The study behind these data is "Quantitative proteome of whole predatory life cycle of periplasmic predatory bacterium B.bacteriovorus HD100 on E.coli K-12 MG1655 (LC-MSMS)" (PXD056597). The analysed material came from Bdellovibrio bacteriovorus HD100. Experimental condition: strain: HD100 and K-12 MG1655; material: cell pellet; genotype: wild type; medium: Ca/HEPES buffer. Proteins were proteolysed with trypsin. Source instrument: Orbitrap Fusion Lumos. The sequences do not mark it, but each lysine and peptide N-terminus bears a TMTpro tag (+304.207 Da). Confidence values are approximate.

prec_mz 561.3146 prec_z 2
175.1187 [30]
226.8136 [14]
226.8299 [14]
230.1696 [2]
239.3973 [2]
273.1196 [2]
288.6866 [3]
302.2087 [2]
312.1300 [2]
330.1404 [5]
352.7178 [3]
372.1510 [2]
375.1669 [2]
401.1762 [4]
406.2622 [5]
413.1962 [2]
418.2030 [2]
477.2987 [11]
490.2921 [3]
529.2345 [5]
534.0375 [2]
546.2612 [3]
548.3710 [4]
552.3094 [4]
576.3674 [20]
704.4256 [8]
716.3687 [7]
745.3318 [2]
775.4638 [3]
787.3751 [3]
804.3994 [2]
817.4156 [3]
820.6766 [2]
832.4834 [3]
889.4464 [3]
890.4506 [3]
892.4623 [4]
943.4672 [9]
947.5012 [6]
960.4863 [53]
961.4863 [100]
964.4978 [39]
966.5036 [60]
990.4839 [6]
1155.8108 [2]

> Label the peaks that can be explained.
y1 (175.12); y4 (418.20); y5 (546.26); y7 (716.37); b1 (406.26); b2 (477.30); b3 (576.37); b4 (704.43); b5 (775.46); b6 (832.48); y2-NH3 (273.12); y3-NH3 (330.14); y4-NH3 (401.18); y5-NH3 (529.23); a3 (548.37); precursor-H2O^2+ (552.31); internal QAGD (372.15)

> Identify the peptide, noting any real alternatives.
TAVQAGDR, probability 99%

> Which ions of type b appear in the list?
b1, b2, b3, b4, b5 and b6.

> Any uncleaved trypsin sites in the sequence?
No missed sites.